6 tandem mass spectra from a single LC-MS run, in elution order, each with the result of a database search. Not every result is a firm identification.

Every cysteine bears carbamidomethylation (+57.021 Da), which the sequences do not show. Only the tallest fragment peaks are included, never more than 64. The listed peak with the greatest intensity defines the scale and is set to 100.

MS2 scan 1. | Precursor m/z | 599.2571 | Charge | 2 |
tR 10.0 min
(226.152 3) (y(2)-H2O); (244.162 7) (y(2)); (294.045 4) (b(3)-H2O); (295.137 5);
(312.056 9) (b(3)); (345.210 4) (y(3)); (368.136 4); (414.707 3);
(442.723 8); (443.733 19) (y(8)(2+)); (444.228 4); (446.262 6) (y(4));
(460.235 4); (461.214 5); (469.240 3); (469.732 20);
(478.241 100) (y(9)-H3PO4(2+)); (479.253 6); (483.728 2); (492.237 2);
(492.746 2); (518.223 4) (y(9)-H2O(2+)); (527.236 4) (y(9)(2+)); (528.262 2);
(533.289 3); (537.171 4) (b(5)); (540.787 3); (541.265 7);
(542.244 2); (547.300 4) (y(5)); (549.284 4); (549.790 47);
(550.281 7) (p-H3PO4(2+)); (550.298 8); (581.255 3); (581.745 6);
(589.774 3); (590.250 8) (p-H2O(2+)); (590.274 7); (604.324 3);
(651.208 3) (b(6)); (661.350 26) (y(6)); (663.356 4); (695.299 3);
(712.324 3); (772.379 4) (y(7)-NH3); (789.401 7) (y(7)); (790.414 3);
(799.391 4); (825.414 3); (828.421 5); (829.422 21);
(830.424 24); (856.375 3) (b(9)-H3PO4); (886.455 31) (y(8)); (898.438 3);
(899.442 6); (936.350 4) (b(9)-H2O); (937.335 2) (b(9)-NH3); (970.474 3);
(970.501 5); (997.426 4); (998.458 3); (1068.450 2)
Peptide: GSS[Phospho]PQNTTTPK, 98%
PTMs: phosphorylation on S3
Theoretical neutral mass: 1196.5074 Da
Error: -6.5 ppm
Explained intensity: 50%
Cleavages seen: 8 of 10
Protein: Inverted formin-2 (INF2, Q27J81)

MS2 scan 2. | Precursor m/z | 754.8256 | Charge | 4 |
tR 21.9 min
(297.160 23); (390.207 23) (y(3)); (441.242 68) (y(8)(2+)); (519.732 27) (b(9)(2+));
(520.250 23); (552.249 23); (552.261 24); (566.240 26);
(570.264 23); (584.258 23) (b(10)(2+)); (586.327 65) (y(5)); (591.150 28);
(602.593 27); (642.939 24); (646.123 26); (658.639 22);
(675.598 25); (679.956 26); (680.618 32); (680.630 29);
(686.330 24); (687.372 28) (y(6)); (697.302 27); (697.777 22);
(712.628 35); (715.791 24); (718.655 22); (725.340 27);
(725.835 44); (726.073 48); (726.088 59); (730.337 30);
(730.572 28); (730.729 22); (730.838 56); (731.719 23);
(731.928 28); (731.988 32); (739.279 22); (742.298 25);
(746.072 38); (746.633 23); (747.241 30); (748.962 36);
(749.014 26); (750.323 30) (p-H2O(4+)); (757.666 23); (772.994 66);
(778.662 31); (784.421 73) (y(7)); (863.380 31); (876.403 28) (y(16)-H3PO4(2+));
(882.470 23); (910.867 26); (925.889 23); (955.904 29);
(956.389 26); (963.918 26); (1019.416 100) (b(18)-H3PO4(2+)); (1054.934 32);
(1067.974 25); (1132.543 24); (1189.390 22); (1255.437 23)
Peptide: YAHSHLAEEEGEDKEDS[Phospho]QPPTPVSQR, 85% or YAHS[Phospho]HLAEEEGEDKEDSQPPTPVSQR, 5%
PTMs: phosphorylation on S17
Theoretical neutral mass: 3015.2884 Da
Error: -5.0 ppm
Explained intensity: 23%
Cleavages seen: 7 of 25
Protein: Zinc finger protein ubi-d4 (DPF2, Q92785)
Cleavage: one end was not made by the enzyme

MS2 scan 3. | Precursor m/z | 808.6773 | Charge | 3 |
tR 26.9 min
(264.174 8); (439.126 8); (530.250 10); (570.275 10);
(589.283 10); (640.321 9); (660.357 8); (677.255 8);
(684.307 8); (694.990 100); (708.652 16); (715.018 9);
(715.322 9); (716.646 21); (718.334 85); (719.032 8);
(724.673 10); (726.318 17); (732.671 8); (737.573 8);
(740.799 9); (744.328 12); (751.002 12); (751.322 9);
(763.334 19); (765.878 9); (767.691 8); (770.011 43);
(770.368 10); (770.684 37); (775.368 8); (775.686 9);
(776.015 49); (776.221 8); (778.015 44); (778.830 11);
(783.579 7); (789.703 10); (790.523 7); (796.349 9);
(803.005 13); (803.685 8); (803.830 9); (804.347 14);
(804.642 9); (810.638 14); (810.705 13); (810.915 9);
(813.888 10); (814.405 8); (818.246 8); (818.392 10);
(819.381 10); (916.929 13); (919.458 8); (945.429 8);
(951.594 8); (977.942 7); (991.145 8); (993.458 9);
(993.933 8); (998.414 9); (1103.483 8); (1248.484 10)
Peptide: unassigned

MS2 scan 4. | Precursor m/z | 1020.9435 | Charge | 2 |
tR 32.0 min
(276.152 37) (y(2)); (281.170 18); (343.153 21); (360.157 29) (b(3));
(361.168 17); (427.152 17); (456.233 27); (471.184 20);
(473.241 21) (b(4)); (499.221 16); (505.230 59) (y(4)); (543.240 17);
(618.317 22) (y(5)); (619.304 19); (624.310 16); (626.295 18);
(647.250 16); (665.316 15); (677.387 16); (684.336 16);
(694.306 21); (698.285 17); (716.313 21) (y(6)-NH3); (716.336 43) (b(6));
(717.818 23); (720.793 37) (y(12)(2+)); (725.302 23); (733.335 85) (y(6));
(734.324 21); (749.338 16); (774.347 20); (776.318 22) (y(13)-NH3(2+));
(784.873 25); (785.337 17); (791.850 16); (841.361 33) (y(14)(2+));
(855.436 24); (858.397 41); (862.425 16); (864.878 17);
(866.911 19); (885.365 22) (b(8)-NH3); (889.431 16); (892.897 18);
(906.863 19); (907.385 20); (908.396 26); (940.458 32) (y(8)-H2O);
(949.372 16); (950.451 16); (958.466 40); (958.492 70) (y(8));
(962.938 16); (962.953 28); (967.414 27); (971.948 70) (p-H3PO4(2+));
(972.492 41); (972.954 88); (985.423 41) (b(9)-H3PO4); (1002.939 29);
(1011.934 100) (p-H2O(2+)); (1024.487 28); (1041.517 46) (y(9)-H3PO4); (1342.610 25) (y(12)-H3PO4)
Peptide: EVMLQN[Deamidated]GET[Phospho]PKDLNDEK, 90%
PTMs: deamidation on N6 and phosphorylation on T9
Theoretical neutral mass: 2039.8759 Da
Error: -1.7 ppm
Explained intensity: 45%
Cleavages seen: 9 of 16
Protein: Chromodomain-helicase-DNA-binding protein 4 (CHD4, Q14839)

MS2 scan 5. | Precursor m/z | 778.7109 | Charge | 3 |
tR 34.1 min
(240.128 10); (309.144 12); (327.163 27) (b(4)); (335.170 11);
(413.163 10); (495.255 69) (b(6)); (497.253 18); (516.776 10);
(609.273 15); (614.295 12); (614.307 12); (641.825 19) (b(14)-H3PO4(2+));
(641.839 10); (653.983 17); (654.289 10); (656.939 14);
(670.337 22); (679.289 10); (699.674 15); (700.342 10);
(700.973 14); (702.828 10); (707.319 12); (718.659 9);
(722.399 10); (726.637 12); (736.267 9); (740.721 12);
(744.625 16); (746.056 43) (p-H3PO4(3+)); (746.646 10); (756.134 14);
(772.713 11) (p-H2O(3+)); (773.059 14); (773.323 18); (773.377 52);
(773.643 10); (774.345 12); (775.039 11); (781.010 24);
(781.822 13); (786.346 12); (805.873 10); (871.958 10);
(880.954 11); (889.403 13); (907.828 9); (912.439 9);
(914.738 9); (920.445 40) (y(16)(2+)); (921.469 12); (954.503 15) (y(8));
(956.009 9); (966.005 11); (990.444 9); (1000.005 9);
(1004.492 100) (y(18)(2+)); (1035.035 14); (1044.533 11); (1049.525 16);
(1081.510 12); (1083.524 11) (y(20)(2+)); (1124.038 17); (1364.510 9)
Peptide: PAASPAPPPSRPSS[Phospho]PVHVAFER, 35% or PAASPAPPPS[Phospho]RPSSPVHVAFER, 5%

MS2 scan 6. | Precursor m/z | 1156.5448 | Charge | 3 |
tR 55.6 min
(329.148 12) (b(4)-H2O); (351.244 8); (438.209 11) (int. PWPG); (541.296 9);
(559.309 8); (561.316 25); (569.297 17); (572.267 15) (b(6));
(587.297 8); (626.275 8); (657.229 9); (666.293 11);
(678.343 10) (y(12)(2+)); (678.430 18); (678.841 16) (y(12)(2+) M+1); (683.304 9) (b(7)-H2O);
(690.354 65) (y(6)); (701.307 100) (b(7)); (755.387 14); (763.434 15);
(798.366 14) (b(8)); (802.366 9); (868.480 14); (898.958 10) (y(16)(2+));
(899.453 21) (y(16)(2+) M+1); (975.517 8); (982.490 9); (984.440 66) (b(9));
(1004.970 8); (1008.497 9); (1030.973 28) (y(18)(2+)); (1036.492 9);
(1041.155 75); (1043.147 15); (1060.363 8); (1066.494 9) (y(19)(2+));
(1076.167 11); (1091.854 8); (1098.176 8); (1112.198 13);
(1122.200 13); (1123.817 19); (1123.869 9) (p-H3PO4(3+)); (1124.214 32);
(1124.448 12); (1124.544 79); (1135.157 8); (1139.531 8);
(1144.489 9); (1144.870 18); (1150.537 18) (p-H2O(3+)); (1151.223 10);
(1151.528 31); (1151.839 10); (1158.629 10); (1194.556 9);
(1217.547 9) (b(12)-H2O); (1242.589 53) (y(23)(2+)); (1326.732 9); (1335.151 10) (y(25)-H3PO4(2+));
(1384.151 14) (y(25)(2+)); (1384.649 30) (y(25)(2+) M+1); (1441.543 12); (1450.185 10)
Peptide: ASSTPQEPWPGPTAPS[Phospho]PTSRPPWAVDPAFAER, 85%
PTMs: phosphorylation on S16
Theoretical neutral mass: 3466.5983 Da
Error: +4.1 ppm
Explained intensity: 45%
Cleavages seen: 9 of 31
Protein: PDZ and LIM domain protein 7 (PDLIM7, Q9NR12)
Cleavage: one end was not made by the enzyme

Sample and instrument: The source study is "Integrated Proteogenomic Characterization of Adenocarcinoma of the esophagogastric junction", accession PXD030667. The specimen is from Homo sapiens. Cleaved with trypsin. Tandem mass spectra were obtained on autoflex.